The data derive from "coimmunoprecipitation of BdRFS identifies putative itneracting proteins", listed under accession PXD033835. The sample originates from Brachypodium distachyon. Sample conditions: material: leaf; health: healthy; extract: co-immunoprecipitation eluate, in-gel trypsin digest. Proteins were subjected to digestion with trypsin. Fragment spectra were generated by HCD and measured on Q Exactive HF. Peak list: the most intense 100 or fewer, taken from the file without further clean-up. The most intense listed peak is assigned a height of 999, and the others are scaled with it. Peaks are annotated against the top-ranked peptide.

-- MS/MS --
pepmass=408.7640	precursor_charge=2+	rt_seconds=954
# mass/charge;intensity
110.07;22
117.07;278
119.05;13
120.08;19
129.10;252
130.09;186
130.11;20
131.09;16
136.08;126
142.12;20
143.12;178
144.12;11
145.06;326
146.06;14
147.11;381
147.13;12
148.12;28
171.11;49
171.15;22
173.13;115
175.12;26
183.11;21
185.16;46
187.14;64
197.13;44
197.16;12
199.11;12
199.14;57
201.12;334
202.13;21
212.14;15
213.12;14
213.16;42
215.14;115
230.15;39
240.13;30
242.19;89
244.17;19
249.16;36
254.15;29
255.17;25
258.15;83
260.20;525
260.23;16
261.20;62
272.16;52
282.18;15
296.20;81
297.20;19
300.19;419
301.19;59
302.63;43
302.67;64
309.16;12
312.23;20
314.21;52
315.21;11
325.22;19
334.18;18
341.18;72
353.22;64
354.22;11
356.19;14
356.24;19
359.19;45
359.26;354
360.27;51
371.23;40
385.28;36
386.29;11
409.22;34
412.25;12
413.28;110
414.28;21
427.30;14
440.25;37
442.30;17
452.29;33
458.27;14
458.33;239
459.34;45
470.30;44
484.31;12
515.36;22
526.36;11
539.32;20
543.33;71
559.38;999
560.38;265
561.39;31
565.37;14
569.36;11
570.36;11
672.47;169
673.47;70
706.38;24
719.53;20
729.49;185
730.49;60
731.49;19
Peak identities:
ion	m/z
y5	559.38
y2	260.20
TVV internal	300.19
y1	147.11
y3	359.26
TV internal	201.12
b2	145.06
a2	117.07
y5 M+1	560.38
y1-18	129.10
y4	458.33
y1-17	130.09
y7	729.49
GI-28 internal	143.12
y6	672.47
IT internal	215.14
TV-28 internal	173.13
ITVV internal	413.28
y2-18	242.19
b3	258.15
ITV-18 internal	296.20
b4-18	341.18
y6 M+1	673.47
IT-28 internal	187.14
y2 M+1	261.20
y7 M+1	730.49
TVV internal M+1	301.19
VV internal	199.14
GIT internal	272.16
ITV internal	314.21
y3 M+1	360.27
GI internal	171.11
VL-28 internal	185.16
y4 M+1	459.34
b4	359.19
IT-18 internal	197.13
VL internal	213.16
GITV internal	371.23
a3	230.15
b5-18	440.25
y5 M+2	561.39
b3-18	240.13
GIT-18 internal	254.15
y1 M+1	148.12
VV-28 internal	171.15
ITVV internal M+1	414.28
TV-18 internal	183.11
TV internal M+1	202.13
b6-18	539.32
VVL internal	312.23
y1-18 M+1	130.11
y7 M+2	731.49
y7-18(2+)	356.24
ITV-18 internal M+1	297.20
y1-17 M+1	131.09
TVV-18 internal	282.18
b2 M+1	146.06
ITV internal M+1	315.21
GI-28 internal M+1	144.12
Call: SGITVVLK, 99%
PTMs: none; Chemical formula: C37H69N9O11; Mass error: +2.2 ppm; Explained intensity: 87%; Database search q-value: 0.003; Neutral mass: 815.513 Da; Stretches of unproven order: none